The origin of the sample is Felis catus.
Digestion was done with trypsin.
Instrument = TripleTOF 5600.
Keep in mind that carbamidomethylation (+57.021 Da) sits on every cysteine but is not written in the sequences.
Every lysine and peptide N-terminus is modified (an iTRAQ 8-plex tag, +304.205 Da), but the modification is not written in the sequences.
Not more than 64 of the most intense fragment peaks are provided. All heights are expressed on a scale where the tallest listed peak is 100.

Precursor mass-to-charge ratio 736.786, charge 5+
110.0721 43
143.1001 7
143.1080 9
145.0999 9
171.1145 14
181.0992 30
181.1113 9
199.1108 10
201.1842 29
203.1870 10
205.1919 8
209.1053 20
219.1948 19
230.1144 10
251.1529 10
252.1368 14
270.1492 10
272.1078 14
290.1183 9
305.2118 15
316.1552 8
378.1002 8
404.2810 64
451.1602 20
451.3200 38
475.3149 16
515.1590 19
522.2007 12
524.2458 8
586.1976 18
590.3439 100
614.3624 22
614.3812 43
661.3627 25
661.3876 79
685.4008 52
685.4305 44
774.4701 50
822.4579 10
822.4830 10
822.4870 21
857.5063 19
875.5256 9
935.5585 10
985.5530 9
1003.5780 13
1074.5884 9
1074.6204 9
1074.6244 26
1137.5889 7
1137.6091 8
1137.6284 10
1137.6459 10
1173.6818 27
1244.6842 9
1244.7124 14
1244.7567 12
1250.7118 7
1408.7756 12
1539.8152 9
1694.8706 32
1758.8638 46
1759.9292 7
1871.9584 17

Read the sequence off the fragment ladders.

The precursor at m/z 736.786, charge 5+, has a neutral mass of 3678.894 Da.

y series, read from the C-terminus, starting from water plus a proton (19.018):
y1 451.3200: +432.3022 = K(+304.21)
y2 614.3812: +163.0612 = Y
y3 685.4305: +71.0493 = A
y4 822.4830: +137.0525 = H
y5 935.5585: +113.0755 = L/I
y7 1137.6284: +202.0699 = possibly A + M, or D + S
y8 1250.7118: +113.0834 = L/I
y10 1408.7756: +158.0638 = possibly A + S, or G + T
y11 1539.8152: +131.0396 = M
Whole peptide (MH+) minus the last y ion: 2140.09 = a stretch of undetermined residues

b ladder, read from the N-terminal end, beginning with a proton (1.007):
b1 404.2810: +403.2737 = V with the terminal +304.21
b2 475.3149: +71.0339 = A
b3 590.3439: +115.0290 = D
b4 661.3876: +71.0437 = A
b5 774.4701: +113.0825 = L/I
b6 875.5256: +101.0555 = T
b7 1003.5780: +128.0524 = Q
b8 1074.6204: +71.0424 = A
b9 1173.6818: +99.0614 = V
b10 1244.7124: +71.0306 = A
b(n) 1758.8638: +514.1514 = a stretch of undetermined residues
b(n) 1871.9584: +113.0946 = L/I

From b 1871.9584, y 1539.8152 and the neutral mass: 269.13 = a stretch of undetermined residues

Combined: VADALTQAVA[gap 514.1514]L[gap 269.13]M[gap 158.0638]L[gap 202.0699]LHAYK. These steps give only the mass of each gap. Any L could be I.

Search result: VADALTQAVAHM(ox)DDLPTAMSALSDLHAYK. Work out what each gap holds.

The gap of 514.1514 is HM(ox)DD, calculated 514.148.
The gap of 269.13 is PTA, calculated 269.138.
The gap of 158.0638 is SA, calculated 158.069.
The gap of 202.0699 is SD, calculated 202.059.
Peptide mass: 3678.885 Da (calculated).

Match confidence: 98%
What each peak is: y1 (451.3200), y2 (614.3812), y3 (685.4305), y4 (822.4830), y5 (935.5585), y7 (1137.6284), y8 (1250.7118), y9^2 (661.3627), y10 (1408.7756), y11 (1539.8152), b1 (404.2810), b2 (475.3149), b3 (590.3439), b4 (661.3876), b5 (774.4701), b6 (875.5256), b7 (1003.5780), b8 (1074.6204), b9 (1173.6818), b10 (1244.7124), b14 (1758.8638), b15 (1871.9584), y13-17 (1694.8706), b6-18 (857.5063), b7-18 (985.5530), int AV (171.1145), int AH (209.1053), int TQ (230.1144), int LH (251.1529), int AMS-18 (272.1078), int AMS (290.1183), int M(ox)DD (378.1002), int HM(ox)DD (515.1590), imm. H (110.0721), intact tag (305.2118)